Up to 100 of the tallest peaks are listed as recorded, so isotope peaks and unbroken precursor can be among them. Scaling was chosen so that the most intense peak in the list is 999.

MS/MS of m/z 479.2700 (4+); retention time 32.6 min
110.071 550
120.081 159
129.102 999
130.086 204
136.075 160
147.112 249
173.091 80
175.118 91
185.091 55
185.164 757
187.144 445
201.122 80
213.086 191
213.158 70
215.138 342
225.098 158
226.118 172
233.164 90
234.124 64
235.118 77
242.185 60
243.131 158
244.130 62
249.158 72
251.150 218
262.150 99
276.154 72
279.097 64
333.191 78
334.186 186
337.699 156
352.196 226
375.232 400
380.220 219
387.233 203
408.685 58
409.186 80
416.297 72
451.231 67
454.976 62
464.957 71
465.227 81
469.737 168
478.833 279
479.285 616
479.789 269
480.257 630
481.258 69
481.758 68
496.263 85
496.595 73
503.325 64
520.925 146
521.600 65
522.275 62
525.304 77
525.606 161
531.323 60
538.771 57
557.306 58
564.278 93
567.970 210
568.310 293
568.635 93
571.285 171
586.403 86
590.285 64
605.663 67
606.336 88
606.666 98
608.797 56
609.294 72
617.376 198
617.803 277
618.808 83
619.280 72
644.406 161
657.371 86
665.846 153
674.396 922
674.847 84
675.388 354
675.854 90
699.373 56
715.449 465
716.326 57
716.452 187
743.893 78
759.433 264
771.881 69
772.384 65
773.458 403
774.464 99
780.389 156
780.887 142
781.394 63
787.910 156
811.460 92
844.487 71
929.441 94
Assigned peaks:
y6 674.40
a2 185.16
Imm-H 110.07
y7 773.46
y3 375.23
y15+++ 567.97
y7++ 387.23
y5 617.38
Imm-Y 136.08
y6++ 337.70
y2 262.15
y7 isotope 774.46
y1 175.12
y6-NH3 657.37
y13+++ 496.26
y13++ 743.89
y9++ 525.30
y13+++ isotope 496.60
b2 213.16
y16+++ 605.66
y4 503.33
Possible peptides:
  VLKSHGQDYLVGNKLSR (90%)
Calculated mass: 1913.0483 Da; Precursor error: +1.4 ppm; Intensity explained: 28%; Neutral mass: 1913.051 Da; Order taken from the database: K3-S4, H5-D8, Y9-L10

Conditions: Organism of origin: Homo sapiens. The digesting enzyme was trypsin. Fragmentation = HCD.